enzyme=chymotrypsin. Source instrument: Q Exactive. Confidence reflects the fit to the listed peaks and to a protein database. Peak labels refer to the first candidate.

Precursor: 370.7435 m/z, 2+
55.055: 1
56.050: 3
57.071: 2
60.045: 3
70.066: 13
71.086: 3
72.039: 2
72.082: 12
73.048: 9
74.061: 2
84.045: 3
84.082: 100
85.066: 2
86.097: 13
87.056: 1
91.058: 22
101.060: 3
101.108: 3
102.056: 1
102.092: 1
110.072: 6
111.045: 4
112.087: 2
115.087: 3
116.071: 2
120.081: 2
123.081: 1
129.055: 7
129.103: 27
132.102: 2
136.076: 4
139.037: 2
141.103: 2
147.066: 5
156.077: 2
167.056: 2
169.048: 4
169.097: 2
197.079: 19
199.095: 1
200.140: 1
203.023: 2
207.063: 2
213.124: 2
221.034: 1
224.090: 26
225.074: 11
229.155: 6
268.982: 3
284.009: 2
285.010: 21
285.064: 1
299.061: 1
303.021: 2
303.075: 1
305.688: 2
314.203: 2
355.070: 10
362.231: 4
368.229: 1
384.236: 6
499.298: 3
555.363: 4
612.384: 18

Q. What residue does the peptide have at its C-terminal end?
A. Leucine or isoleucine (L/I)

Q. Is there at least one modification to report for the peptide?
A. No modification to report.

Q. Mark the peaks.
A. y1+ +L = 132.102, y2+ +P = 229.155, y5+ +GIR = 555.363, y6+ +G = 612.384, y3-NH3+ = 368.229, b2-NH3+ = 169.097, a1+ = 101.108, parent-NH3++ = 362.231, P immonium = 70.066, K-NH3 immonium = 84.082, L/I immonium = 86.097, R-NH3 immonium = 112.087

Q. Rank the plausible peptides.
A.
  KGGIRPL, very likely